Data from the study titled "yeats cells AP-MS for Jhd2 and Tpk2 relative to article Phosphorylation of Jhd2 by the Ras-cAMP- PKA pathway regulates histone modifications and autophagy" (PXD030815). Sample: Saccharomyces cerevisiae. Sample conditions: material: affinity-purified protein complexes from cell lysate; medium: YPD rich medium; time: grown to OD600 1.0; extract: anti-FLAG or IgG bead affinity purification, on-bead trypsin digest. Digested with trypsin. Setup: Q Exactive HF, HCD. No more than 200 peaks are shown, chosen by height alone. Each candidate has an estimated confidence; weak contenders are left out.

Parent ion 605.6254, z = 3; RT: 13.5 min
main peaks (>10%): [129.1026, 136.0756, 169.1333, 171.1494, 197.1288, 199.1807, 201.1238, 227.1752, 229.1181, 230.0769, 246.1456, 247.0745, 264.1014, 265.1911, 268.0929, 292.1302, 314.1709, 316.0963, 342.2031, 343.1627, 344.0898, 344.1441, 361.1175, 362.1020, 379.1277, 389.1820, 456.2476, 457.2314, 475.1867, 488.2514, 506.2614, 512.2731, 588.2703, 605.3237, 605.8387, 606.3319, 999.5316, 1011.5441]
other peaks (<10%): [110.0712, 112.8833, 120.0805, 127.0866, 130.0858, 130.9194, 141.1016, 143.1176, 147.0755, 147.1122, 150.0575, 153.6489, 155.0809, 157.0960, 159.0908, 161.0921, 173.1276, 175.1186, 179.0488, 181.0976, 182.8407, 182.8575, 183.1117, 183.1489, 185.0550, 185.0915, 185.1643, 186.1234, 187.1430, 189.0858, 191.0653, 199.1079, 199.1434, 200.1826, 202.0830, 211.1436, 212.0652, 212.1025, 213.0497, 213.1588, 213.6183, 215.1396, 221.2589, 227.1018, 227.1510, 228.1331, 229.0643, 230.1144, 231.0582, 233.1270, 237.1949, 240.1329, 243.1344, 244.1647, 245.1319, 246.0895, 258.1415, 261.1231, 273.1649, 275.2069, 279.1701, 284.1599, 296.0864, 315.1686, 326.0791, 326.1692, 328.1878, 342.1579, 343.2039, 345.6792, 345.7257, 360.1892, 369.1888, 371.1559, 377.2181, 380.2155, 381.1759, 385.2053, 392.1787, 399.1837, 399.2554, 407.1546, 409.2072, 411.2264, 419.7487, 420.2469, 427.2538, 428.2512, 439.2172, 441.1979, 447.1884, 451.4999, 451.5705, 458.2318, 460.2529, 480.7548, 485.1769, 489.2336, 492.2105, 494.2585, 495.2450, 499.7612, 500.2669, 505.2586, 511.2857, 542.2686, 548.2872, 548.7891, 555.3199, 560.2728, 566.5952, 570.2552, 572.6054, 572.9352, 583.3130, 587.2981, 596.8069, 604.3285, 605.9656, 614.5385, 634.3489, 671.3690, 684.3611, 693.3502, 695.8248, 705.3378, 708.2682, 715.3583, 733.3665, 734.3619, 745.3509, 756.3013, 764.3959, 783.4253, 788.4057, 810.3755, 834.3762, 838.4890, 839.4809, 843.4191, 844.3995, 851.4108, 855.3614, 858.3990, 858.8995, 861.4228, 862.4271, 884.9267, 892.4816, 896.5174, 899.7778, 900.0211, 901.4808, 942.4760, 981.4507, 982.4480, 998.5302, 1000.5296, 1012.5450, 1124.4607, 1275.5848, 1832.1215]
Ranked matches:
#1 VPEVDGEEVQEEAEKK (confidence 0.90)
Modifications: none
Monoisotopic mass: 1813.8582 Da
Cleavages seen: 10 of 15
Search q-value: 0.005
Protein: RNA polymerase II degradation factor 1 (DEF1, P35732)
Protein positions: 314-329
Protein's organism: Saccharomyces cerevisiae
Interpreted peaks:
147.11	y1
275.21	y2
733.37	y6
861.42	y7
480.75	y8(2+)
1275.58	y11
695.82	y12(2+)
745.35	y13(2+)
858.40	y15(2+)
197.13	b2
326.17	b3
855.36	b8
129.10	y1-H2O
130.09	y1-NH3
587.30	y5-NH3
715.36	y6-H2O
843.42	y7-H2O
844.40	y7-NH3
942.48	y8-H2O
169.13	a2
858.90	y15(2+) M+1
862.43	y7 M+1